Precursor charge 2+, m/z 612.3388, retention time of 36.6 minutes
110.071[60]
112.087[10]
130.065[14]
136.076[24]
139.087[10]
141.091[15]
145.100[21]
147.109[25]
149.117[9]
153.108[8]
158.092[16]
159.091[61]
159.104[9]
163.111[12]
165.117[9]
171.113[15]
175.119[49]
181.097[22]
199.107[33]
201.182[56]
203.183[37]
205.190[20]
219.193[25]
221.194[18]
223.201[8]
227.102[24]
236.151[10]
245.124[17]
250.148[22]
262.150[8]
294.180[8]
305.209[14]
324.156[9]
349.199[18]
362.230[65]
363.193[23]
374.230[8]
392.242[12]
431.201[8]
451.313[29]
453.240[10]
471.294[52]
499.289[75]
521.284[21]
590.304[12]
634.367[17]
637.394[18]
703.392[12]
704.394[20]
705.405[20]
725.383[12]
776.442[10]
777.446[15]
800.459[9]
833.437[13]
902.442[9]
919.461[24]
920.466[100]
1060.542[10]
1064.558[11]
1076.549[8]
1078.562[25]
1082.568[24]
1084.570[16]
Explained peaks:
112.087,immonium R-NH3
158.092,y1-NH3
159.091,immonium W
175.119,y1
245.124,y2-NH3
262.150,y2
305.209,cleaved tag
392.242,b1
431.201,y3-NH3
521.284,b2
590.304,y5
634.367,b3
703.392,y6
705.405,b4
776.442,b5
Shortlist:
#1 [iTRAQ8plex]-SELAAWSR 0.99
Molecular formula: C47[13C]7H86N15[15N]O16 | Monoisotopic mass: 1222.6613 Da | Mass error: +1.4 ppm | Matched intensity: 21% | Order not shown by the fragments: none

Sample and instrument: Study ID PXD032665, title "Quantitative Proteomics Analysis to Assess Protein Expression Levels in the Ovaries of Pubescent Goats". Taxon: Capra hircus. Sample conditions: strain: Anhui white goat; material: ovary; itraq mix: prepubertal and pubertal ovaries. Proteins were digested with trypsin. The data come from Q Exactive HF.